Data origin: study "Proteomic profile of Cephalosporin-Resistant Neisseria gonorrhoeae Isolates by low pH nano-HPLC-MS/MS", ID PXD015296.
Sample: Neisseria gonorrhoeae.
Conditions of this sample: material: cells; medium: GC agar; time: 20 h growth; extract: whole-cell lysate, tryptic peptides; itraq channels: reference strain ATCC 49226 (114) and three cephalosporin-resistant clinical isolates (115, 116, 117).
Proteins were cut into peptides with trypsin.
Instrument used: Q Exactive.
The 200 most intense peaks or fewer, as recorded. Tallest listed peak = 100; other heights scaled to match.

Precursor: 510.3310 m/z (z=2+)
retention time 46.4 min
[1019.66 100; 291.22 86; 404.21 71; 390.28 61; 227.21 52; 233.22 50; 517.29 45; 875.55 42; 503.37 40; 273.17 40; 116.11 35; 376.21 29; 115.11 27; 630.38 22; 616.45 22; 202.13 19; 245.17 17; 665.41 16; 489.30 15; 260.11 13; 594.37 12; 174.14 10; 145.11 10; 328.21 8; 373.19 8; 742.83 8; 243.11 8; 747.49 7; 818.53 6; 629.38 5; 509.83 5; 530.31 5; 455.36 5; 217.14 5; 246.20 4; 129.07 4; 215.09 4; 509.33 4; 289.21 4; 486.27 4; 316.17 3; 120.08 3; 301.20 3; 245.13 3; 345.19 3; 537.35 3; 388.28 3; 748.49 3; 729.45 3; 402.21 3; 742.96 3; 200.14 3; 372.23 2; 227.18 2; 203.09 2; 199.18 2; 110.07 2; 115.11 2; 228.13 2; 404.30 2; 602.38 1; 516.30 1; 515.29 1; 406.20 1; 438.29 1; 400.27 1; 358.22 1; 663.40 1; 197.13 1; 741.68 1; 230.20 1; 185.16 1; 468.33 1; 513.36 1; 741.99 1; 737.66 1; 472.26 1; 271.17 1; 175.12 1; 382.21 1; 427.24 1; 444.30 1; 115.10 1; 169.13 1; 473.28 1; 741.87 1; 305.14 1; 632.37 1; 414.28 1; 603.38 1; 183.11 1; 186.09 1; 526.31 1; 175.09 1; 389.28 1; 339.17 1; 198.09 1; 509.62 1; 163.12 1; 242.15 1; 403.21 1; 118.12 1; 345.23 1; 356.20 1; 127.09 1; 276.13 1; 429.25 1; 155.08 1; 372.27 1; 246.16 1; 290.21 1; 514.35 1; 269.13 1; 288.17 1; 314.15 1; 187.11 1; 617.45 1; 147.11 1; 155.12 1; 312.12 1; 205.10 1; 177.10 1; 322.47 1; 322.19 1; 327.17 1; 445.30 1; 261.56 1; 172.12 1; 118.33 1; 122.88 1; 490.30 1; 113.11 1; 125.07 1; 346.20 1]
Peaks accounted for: 115.11 is reporter ion, 115.11 is reporter ion, 116.11 is reporter ion, 145.11 is cleaved tag, 174.14 is a1, 175.09 is AM-CO internal, 199.18 is IL-CO internal, 202.13 is b1, 203.09 is AM internal, 217.14 is MI-CO internal, 227.18 is IL internal, 245.13 is MI internal, 245.17 is a2, 273.17 is b2, 291.22 is y1, 316.17 is AMI internal, 358.22 is MIL internal, 372.27 is y2-H2O, 376.21 is a3, 390.28 is y2, 404.21 is b3, 489.30 is a4, 490.30 is a4 M+1, 503.37 is y3, 517.29 is b4, 602.38 is a5, 603.38 is a5 M+1, 616.45 is y4, 630.38 is b5, 729.45 is b6, 747.49 is y5, 818.53 is y6, 1019.66 is precursor
Top candidate: (itraq4)-GAMILVK(itraq4)
Match probability: 99%
Other candidates: none
Modified residues: an iTRAQ 4-plex tag on the N-terminus and an iTRAQ 4-plex tag on K7 | Formula: C41[13C]6H86N10[15N]2O10S | Calculated monoisotopic mass: 1018.6453 Da | Precursor error: +2.1 ppm | Backbone bonds with an ion: 6 of 6 | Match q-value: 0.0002 | Protein match: Histidinol dehydrogenase (hisD, Q5F7D8) | Protein positions: 306-312 | Species: Neisseria gonorrhoeae | Residues the ladder does not order: none